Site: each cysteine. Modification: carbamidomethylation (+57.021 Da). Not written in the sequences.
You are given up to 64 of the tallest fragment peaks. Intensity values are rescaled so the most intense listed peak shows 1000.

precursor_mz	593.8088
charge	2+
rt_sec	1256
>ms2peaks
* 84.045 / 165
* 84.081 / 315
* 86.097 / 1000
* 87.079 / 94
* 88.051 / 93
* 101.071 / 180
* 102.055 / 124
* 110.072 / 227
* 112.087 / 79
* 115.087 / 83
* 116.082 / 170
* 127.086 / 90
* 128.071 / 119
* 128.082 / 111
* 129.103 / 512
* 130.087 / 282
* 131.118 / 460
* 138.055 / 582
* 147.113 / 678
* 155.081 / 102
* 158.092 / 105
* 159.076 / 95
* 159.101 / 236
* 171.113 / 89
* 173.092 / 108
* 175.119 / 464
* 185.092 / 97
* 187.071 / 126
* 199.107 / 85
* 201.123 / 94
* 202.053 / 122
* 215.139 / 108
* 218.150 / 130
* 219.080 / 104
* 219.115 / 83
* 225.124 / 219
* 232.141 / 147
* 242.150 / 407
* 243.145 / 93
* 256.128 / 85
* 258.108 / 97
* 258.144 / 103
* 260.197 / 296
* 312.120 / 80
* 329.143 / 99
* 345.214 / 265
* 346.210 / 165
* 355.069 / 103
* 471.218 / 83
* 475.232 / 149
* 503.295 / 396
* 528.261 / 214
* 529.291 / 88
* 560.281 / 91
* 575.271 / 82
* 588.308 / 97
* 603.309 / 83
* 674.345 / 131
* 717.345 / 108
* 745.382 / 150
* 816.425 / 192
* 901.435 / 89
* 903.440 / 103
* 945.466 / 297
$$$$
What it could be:
1. LQEAAAQEAQK, probability 99%
Calculated monoisotopic mass: 1185.5990 Da; Error: +3.4 ppm; Intensity explained: 44%; Bond coverage: 7 of 10; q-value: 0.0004; Organism: Caenorhabditis elegans; Precursor neutral mass: 1185.603 Da; Order taken from the database: L1-Q2, Q7-E8, A9-Q10
What each peak is:
m/z 84.05: immonium E-H2O
m/z 84.08: immonium K-NH3
m/z 86.10: immonium L/I
m/z 101.07: immonium Q
m/z 102.06: immonium E
m/z 129.10: y1-H2O
m/z 130.09: y1-NH3
m/z 147.11: y1
m/z 225.12: b2-NH3
m/z 242.15: b2
m/z 258.14: y2-NH3
m/z 329.14: internal-QEA
m/z 346.21: y3
m/z 528.26: y10-H2O 2+
m/z 603.31: y5
m/z 674.35: y6
m/z 745.38: y7
m/z 816.43: y8
m/z 945.47: y9

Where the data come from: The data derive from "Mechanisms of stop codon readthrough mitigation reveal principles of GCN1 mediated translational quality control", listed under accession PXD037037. The study covers Caenorhabditis elegans and Homo sapiens. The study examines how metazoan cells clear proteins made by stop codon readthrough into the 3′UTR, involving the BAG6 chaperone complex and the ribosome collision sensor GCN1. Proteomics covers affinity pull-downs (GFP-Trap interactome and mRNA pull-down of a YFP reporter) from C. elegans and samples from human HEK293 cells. Proteins were subjected to digestion with trypsin. The measurements used Q Exactive HF as the mass spectrometer and HCD for fragmentation.